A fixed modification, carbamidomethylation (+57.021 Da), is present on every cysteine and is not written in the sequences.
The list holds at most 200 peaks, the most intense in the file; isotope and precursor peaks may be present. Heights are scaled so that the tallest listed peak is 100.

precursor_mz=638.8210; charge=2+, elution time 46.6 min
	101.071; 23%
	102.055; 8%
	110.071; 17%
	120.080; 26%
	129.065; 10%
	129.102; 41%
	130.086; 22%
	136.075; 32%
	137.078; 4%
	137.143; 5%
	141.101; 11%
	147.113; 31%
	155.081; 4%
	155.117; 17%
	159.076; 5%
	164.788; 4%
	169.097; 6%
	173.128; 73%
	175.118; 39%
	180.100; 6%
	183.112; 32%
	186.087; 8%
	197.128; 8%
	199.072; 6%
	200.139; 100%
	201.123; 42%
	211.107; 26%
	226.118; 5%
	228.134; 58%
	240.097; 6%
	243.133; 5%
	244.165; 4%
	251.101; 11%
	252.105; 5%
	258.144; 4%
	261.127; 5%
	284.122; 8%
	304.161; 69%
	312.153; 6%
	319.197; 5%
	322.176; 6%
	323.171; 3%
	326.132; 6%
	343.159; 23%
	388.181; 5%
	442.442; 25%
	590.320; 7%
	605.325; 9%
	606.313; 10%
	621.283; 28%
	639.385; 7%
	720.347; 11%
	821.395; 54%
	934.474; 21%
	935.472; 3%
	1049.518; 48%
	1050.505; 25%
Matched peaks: y1+ +R at 175.118 | y2+ +E at 304.161 | y5+ +TTD at 621.283 | y6+ +V at 720.347 | y7+ +T at 821.395 | y8+ +L at 934.474 | y9+ +D at 1049.518 | b2+ +NL at 228.134 | b3+ +D at 343.159 | b2-NH3+ at 211.107 | b3-NH3+ at 326.132 | a2+ at 200.139 | internal-TV-CO at 173.128 | internal-TV-H2O at 183.112 | internal-TV at 201.123 | imm. E at 102.055 | y8+ isotope at 935.472
Best candidate: NLDLTVTTDER
Confidence: confident, 99%
PTMs: none
Chemical formula: C52H89N15O22
Mass error: -2.5 ppm
Bond coverage: 7 of 10
Observed mass: 1275.627 Da
Order not shown by the fragments: N1-L2, T7-D9

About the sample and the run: Conditions of this sample: material: cell pellet. Protease used: trypsin. Instrument | Q Exactive.